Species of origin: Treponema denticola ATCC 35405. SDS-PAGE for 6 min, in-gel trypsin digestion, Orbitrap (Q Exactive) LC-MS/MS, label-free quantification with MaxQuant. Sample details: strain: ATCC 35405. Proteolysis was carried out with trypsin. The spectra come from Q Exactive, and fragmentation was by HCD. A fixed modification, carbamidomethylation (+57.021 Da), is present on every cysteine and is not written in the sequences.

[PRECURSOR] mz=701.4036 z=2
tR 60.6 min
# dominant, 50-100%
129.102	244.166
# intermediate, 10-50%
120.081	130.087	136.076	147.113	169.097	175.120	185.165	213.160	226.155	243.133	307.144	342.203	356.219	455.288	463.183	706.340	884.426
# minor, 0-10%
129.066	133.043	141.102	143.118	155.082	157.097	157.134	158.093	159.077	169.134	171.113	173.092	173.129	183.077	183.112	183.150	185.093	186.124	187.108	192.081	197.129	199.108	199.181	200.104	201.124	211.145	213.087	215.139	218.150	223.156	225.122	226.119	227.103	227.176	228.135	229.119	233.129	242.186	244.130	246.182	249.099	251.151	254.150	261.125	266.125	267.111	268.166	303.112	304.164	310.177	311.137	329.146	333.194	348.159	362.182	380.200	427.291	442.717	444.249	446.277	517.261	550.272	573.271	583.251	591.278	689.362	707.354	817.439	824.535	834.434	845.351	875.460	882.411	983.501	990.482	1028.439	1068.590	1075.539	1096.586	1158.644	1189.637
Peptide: VLELLKPYSDPK - 99%
PTMs: none
Intensity explained: 50%
Cleavages seen: 7 of 11
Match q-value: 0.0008
Taxon: Treponema denticola
Precursor neutral mass: 1400.793 Da
Stretches of unproven order: V1-L2, P7-D10
Peak identities: 147.11 [y1], 244.17 [y2], 706.34 [y6], 834.43 [y7], 1189.64 [y10], 213.16 [b2], 342.20 [b3], 455.29 [b4], 1158.64 [b10], 129.10 [y1-H2O], 130.09 [y1-NH3], 226.16 [y2-H2O], 591.28 [y5-H2O], 185.17 [a2], 427.29 [a4], 348.16 [int PYS], 356.22 [int LEL], 463.18 [int PYSD], 136.08 [Imm-Y]